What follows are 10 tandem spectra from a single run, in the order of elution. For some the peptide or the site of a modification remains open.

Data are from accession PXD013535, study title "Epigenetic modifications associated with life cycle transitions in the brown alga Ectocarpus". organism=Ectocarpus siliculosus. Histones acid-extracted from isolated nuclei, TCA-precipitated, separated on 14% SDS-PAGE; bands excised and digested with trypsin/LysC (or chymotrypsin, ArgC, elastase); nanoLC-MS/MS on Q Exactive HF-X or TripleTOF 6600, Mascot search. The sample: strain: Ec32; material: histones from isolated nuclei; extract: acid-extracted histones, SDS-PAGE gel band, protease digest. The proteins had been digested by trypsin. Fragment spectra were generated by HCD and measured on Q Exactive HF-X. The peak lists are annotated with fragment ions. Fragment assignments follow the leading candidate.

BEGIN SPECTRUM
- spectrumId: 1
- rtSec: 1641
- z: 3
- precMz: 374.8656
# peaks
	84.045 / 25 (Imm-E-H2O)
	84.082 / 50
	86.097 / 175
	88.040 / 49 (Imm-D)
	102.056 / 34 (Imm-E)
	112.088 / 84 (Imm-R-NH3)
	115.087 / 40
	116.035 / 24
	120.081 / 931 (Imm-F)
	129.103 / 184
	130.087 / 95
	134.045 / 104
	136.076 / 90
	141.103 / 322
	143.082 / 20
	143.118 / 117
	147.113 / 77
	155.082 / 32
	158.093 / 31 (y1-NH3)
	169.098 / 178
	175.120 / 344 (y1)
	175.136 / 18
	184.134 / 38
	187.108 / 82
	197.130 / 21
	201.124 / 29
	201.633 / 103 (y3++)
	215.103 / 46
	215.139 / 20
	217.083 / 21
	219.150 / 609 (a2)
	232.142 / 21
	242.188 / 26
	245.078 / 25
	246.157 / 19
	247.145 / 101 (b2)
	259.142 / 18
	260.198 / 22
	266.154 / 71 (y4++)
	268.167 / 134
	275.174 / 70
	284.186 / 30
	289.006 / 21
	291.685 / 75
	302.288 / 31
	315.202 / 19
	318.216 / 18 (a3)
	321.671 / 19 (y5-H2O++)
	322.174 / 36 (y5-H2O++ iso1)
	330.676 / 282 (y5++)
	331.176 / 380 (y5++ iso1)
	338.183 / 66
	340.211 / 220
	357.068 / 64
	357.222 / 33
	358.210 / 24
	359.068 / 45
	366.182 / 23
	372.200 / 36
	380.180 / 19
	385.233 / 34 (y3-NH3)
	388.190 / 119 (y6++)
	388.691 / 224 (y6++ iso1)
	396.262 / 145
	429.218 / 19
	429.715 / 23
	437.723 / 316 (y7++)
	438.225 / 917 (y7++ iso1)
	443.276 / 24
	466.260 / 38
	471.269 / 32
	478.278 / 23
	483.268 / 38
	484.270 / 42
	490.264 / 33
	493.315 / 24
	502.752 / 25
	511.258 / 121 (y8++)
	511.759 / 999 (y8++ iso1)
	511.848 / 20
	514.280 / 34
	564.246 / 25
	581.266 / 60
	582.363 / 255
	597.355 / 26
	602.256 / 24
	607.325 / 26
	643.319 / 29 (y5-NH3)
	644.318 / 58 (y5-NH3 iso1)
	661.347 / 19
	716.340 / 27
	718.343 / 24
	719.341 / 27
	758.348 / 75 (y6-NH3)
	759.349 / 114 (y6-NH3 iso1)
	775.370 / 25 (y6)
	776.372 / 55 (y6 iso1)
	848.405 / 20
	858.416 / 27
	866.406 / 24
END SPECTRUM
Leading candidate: VFVDEEARR isolated at M+2
Match confidence: 99%
Not ruled out: none close

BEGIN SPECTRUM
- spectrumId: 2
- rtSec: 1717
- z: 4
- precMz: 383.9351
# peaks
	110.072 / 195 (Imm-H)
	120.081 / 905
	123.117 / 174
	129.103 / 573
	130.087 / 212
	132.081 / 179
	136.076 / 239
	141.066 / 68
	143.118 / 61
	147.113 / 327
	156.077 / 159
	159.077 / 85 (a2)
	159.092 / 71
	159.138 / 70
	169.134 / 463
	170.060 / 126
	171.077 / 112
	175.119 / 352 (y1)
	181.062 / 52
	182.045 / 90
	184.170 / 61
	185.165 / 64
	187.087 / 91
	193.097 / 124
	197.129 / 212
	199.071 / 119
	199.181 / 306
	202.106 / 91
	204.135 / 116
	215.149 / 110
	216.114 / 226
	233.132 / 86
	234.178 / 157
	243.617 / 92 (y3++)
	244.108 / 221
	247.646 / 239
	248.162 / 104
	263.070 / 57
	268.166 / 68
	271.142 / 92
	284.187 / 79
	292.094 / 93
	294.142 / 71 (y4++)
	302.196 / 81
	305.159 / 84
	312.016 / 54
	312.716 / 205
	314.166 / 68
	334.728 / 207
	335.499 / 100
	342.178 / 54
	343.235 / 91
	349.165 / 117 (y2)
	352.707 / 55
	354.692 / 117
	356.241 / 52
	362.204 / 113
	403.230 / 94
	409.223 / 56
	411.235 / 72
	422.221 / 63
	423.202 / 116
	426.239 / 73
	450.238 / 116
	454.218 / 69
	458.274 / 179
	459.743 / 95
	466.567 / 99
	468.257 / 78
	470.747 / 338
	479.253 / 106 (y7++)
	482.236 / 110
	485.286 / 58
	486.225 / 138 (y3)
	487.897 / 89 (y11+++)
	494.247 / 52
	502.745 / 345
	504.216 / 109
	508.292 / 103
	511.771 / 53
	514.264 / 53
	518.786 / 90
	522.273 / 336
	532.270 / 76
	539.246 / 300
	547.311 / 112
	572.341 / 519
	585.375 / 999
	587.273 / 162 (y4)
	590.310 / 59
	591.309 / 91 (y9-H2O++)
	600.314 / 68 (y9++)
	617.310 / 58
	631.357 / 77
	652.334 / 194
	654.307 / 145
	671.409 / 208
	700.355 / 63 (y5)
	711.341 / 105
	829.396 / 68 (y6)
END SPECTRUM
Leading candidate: ADM[Oxidation]ELKEITHC[Propionamide]R
Match confidence: 40%
Not ruled out: none close

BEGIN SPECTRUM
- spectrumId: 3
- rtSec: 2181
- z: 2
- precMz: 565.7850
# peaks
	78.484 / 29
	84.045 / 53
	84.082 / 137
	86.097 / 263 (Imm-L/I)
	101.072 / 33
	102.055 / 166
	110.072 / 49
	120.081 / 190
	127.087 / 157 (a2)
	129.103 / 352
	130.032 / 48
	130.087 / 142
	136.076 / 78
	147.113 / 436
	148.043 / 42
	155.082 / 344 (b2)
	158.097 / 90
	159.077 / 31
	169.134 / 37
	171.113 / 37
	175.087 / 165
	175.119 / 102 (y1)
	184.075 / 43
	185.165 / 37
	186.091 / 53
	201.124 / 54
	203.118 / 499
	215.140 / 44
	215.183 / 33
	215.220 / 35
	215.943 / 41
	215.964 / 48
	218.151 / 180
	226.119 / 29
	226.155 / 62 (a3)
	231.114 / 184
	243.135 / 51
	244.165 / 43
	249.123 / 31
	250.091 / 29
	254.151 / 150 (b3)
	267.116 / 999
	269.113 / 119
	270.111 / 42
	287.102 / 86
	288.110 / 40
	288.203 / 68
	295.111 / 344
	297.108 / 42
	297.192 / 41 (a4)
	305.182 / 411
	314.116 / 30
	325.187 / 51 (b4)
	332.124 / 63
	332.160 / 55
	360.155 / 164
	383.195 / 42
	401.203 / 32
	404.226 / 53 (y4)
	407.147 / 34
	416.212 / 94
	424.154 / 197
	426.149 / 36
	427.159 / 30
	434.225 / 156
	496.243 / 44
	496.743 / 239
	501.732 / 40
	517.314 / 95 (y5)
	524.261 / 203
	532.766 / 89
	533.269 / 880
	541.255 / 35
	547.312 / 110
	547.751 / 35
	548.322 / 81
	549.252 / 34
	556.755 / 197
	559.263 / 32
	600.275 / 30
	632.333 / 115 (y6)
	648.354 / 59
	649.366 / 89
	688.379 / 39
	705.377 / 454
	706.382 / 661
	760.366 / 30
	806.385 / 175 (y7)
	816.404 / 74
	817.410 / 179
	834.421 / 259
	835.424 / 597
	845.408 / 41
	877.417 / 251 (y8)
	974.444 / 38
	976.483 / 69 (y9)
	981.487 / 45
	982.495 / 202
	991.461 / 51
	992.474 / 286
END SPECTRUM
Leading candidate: GPVAC[Propionamide]DIAASR
Match confidence: 40%
Not ruled out: none close

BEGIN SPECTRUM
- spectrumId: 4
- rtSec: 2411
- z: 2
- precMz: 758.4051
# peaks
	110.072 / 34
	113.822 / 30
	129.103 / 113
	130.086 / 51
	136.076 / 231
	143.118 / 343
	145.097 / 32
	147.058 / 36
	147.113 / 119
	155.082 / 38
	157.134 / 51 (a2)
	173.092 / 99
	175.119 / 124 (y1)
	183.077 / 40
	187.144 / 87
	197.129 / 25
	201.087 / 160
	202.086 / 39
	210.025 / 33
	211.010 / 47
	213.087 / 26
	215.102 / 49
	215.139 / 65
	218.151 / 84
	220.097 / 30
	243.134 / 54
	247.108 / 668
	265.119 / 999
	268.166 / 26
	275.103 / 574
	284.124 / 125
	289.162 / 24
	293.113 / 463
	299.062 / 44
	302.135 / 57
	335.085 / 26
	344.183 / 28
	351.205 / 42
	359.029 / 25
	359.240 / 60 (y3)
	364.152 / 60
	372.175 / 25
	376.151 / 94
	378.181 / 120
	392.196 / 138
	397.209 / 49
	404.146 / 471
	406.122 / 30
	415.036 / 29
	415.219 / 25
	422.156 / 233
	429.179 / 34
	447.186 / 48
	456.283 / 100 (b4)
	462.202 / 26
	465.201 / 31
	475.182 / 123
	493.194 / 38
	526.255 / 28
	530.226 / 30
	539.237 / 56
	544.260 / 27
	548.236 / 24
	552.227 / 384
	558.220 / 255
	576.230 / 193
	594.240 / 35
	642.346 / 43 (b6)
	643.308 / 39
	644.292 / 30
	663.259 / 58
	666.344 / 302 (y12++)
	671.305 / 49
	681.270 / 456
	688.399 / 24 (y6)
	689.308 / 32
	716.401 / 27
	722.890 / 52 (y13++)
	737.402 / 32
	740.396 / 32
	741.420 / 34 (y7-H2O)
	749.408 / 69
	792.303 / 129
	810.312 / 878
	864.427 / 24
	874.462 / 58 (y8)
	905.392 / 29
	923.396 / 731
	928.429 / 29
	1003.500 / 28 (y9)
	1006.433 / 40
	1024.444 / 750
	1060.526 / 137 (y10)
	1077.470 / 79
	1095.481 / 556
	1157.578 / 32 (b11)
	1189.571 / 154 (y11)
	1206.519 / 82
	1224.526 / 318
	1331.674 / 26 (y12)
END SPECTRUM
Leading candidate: ALK[Methyl]EGEDASIELAR
Match confidence: 40%
Not ruled out: none close

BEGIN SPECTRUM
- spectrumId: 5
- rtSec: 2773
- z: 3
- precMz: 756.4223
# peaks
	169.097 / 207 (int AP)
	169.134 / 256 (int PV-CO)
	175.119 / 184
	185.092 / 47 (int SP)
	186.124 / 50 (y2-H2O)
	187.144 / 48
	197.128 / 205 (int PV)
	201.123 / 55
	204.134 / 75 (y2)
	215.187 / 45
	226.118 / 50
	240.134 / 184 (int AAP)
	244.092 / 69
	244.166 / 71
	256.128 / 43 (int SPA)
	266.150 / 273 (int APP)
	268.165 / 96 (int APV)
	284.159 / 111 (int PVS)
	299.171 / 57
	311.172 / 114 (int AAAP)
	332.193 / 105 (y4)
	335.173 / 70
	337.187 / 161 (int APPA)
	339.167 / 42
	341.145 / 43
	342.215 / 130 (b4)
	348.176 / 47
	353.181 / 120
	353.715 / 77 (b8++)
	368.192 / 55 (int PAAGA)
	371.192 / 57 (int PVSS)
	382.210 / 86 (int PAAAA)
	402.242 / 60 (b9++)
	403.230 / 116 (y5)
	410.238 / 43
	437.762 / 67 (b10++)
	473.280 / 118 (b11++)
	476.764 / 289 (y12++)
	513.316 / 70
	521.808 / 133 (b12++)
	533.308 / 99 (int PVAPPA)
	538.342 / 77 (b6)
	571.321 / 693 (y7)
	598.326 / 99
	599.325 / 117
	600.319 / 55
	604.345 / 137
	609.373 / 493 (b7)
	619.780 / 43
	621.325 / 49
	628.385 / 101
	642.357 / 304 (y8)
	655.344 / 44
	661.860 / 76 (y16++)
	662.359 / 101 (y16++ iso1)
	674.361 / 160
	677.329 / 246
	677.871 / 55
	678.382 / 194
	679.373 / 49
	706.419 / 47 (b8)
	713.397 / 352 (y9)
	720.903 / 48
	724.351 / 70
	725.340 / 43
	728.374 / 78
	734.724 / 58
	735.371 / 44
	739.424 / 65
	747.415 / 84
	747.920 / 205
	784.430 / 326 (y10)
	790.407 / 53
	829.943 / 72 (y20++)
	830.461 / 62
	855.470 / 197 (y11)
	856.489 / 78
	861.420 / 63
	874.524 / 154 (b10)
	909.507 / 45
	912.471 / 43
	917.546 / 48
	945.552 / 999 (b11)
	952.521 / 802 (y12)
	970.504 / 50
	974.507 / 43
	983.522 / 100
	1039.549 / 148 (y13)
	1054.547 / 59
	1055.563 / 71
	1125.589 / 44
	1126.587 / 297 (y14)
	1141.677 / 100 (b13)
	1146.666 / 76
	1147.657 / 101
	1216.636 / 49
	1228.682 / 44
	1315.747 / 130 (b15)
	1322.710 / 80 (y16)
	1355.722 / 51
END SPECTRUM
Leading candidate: KAAAPVAPPAAPVSSPAAAAPAAGAGK
Match confidence: 99%
Not ruled out: none close

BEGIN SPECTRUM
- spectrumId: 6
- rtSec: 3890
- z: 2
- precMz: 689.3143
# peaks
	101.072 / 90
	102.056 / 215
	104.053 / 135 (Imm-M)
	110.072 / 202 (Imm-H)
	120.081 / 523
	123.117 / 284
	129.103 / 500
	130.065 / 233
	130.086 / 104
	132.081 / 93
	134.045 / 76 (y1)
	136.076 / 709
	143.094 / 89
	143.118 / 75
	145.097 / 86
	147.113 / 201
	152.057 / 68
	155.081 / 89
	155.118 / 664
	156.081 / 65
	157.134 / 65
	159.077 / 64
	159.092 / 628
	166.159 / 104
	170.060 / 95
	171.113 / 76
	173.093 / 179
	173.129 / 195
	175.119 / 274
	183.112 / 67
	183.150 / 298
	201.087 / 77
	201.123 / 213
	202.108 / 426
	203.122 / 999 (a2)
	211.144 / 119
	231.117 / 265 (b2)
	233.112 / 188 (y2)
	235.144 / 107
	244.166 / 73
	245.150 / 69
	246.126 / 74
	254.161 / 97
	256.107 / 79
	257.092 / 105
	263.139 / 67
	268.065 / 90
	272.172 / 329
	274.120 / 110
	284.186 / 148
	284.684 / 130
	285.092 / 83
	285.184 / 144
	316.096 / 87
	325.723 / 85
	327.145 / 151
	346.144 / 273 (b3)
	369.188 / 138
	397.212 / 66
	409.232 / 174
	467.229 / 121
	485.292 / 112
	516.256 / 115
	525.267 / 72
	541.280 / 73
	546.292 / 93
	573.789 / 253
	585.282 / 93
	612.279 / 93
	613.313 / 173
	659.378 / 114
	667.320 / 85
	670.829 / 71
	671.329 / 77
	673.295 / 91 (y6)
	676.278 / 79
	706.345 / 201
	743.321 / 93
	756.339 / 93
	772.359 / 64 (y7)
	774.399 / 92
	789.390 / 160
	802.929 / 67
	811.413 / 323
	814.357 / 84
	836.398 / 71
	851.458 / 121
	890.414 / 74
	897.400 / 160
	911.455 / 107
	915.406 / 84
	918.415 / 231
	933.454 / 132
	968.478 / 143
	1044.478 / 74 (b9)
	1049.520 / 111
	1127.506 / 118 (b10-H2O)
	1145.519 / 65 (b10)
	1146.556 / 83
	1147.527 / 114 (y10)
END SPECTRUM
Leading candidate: VMDLM[Oxidation]VHMATVD
Match confidence: 70%
Not ruled out: none close

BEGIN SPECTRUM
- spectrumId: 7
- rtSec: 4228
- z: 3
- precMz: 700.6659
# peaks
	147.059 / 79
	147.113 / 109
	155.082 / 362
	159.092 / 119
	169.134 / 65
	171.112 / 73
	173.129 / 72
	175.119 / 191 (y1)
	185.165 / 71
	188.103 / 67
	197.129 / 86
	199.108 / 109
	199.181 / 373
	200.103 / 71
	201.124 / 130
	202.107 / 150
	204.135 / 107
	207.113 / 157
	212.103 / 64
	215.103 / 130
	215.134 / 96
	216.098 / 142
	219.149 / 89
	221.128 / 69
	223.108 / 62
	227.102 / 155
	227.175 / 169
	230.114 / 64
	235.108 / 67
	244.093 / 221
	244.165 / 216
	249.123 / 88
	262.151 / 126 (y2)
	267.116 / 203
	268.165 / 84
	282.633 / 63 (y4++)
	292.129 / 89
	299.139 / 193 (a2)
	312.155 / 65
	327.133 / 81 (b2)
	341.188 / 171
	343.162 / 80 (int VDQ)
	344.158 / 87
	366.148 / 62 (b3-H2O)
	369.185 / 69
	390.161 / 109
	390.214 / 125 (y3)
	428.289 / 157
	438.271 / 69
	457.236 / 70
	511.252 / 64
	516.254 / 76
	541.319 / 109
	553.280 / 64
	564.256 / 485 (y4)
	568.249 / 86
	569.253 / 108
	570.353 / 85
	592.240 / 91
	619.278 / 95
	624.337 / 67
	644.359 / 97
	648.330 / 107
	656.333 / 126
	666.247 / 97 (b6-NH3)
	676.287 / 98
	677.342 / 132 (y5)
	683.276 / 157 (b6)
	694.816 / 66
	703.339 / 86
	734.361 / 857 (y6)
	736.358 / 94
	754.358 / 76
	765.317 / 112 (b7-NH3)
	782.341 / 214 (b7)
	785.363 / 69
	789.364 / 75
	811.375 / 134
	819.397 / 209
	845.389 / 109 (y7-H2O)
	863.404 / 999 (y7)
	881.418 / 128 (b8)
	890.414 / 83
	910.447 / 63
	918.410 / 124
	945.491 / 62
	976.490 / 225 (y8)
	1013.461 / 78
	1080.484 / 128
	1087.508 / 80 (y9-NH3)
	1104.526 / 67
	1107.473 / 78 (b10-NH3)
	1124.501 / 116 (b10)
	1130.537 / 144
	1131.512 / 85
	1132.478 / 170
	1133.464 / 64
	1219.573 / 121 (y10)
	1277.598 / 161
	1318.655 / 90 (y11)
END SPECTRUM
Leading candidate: YYGGNQVVDQIEGLC[Propionamide]QSR
Match confidence: 90%
Not ruled out: none close

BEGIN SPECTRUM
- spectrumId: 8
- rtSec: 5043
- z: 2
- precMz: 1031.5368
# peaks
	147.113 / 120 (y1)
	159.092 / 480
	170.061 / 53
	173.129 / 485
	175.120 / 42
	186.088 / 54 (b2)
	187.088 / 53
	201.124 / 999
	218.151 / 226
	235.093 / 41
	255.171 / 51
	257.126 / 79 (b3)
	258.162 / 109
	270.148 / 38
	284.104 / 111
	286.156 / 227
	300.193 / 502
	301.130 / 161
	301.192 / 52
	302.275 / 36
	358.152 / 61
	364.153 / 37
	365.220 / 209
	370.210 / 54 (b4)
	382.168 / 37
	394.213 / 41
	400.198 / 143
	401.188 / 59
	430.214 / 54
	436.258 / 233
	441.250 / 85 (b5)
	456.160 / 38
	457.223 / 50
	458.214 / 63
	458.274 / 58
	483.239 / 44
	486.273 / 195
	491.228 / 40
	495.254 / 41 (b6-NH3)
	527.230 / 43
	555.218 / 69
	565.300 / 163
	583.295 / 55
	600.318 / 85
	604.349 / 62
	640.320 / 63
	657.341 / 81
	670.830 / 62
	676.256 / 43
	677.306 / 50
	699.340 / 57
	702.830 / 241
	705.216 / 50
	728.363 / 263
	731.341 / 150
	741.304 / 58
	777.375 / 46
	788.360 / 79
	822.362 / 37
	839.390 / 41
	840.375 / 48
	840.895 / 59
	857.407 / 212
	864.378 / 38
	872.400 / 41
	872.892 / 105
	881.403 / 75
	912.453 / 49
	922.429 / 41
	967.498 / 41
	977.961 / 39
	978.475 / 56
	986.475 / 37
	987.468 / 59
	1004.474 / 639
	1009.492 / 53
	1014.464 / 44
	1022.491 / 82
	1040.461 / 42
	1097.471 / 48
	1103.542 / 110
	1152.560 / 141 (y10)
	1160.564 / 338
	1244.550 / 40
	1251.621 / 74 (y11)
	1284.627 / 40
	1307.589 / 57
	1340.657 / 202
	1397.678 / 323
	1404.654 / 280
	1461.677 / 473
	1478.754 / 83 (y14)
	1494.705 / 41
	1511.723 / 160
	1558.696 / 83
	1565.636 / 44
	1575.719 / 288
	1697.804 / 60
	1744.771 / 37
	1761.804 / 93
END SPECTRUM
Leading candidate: NAALAAAGAVVPVSFDEFPSK isolated at M+1
Match confidence: 35%
Not ruled out: none close

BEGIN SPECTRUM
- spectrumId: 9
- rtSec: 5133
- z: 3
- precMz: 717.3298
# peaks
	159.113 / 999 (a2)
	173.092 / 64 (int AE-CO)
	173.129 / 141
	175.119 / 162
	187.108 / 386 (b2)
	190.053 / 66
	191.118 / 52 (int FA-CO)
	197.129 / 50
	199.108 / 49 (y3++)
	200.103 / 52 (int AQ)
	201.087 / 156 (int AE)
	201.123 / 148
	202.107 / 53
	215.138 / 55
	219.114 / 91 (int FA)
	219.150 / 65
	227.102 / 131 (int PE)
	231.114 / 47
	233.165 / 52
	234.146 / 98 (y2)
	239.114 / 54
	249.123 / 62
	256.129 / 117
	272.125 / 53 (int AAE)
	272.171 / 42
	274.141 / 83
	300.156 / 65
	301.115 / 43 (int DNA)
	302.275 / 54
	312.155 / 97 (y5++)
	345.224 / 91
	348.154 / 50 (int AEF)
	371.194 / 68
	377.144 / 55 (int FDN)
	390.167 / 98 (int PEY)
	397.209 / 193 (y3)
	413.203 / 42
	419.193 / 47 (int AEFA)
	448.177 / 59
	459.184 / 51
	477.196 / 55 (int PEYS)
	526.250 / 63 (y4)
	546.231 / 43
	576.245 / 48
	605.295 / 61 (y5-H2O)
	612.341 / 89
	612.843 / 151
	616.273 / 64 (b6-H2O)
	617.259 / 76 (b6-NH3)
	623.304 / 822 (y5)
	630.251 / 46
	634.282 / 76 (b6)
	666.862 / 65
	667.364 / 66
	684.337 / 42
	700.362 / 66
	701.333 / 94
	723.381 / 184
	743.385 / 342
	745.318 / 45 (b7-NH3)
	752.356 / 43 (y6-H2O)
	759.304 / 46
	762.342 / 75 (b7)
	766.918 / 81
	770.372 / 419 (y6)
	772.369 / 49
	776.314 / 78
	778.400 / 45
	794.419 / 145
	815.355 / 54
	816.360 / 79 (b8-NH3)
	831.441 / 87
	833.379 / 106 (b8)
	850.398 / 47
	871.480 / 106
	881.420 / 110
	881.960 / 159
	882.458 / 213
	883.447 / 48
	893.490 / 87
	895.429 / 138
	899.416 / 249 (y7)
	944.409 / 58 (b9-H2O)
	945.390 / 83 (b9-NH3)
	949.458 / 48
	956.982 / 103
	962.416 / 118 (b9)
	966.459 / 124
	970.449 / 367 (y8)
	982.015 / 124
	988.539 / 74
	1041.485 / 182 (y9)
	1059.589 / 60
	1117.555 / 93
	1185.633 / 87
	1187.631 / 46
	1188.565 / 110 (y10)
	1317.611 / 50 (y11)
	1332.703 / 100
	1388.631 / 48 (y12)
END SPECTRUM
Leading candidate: SVFDNAQAEFAAEFPEYSK
Match confidence: 99%
Not ruled out: none close

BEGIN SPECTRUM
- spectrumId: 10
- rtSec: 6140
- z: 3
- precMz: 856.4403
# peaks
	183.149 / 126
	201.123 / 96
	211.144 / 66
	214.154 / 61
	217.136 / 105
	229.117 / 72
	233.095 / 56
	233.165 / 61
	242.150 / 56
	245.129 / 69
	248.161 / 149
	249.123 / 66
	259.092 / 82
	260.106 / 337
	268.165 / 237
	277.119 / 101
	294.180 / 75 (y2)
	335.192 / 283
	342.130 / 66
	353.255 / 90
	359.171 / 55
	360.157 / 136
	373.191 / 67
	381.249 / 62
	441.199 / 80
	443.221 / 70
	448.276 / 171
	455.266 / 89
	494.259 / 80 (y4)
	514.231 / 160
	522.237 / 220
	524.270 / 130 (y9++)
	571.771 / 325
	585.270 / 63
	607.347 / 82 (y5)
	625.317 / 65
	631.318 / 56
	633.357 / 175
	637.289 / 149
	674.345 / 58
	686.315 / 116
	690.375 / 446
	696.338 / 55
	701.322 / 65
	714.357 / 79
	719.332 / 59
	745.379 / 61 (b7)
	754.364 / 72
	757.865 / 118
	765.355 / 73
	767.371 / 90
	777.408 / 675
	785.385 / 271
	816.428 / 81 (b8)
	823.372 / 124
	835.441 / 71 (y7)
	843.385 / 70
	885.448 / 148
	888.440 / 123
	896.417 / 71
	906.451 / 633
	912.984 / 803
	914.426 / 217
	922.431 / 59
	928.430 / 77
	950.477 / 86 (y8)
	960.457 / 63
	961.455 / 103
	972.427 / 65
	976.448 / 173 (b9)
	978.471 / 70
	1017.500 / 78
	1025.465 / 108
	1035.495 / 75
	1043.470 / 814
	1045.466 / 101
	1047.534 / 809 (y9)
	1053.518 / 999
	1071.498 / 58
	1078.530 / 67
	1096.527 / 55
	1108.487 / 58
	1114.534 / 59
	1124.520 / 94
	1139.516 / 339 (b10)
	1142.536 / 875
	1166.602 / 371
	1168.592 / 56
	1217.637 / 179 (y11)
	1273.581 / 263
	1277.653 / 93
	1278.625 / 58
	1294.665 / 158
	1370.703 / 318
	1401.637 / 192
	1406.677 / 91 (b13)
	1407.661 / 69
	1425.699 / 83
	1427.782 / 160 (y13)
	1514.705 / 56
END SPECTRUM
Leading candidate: NPPPPLEAC[Carbamidomethyl]YPLGIPDEVLAEFK isolated at M+1
Match confidence: 90%
Not ruled out: none close